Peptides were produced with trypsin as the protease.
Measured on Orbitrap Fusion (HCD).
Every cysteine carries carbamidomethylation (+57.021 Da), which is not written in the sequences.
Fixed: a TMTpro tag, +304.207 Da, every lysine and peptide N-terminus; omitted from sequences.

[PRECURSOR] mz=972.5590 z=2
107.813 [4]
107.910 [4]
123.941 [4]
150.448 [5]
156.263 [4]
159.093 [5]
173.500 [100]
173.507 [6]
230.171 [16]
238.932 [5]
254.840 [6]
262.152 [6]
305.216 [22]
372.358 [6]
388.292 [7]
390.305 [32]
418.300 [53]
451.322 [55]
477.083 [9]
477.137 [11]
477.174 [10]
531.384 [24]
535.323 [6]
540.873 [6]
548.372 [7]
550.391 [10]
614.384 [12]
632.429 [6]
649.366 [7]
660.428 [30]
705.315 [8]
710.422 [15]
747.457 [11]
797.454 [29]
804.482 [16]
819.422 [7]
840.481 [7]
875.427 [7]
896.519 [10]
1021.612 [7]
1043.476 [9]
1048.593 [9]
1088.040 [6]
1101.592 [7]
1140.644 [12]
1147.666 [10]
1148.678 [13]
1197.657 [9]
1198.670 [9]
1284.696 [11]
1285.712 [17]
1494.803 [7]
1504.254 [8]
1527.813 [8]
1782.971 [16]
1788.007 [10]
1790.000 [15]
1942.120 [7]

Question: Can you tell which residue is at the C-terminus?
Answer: Lysine (K)

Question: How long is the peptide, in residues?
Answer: It has 12 residues.

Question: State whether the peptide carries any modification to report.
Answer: No.

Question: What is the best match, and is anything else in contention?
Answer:
1) ILESGPFVSCVK, probability 0.99

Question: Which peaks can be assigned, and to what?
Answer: whole tag at 305.22; a1 at 390.31; b1 at 418.30; y1 at 451.32; b2 at 531.38; y2 at 550.39; a3 at 632.43; b3 at 660.43; y3 at 710.42; b4 at 747.46; y4 at 797.45; b5 at 804.48; y5 at 896.52; b7 at 1048.59; y7 at 1140.64; b8 at 1147.67; b8 isotope at 1148.68; y8 at 1197.66; y8 isotope at 1198.67; y9 at 1284.70

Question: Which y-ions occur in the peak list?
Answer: y1, y2, y3, y4, y5, y7, y8 and y9.